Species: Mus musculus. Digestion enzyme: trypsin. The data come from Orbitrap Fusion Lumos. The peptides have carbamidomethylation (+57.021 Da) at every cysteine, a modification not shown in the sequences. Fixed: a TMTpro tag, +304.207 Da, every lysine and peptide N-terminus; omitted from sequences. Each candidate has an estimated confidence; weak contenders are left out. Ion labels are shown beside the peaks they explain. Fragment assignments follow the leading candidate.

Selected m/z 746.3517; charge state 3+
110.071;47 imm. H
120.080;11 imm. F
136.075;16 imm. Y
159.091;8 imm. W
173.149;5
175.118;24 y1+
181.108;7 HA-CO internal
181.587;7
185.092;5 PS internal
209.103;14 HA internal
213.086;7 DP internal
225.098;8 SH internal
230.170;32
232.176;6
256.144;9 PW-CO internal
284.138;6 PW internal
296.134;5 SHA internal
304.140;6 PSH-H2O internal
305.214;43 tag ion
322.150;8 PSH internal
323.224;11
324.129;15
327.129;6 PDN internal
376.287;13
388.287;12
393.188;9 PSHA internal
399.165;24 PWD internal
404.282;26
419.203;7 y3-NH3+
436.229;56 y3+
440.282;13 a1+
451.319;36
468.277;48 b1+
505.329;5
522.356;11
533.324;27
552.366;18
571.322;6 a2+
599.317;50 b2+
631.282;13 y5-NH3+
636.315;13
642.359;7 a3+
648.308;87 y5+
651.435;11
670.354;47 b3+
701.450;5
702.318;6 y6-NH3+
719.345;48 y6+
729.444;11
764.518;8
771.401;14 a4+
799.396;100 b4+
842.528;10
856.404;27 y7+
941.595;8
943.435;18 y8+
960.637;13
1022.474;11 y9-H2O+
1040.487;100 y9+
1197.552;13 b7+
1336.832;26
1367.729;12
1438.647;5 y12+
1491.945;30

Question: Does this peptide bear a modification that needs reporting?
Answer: No.

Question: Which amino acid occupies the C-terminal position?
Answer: Arginine (R)

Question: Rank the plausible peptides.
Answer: YMAEPWDPSHAPDNFR
Est. probability: 99%

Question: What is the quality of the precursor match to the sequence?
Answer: Compared with the calculated m/z (746.3517), the error amounts to 0.0 ppm.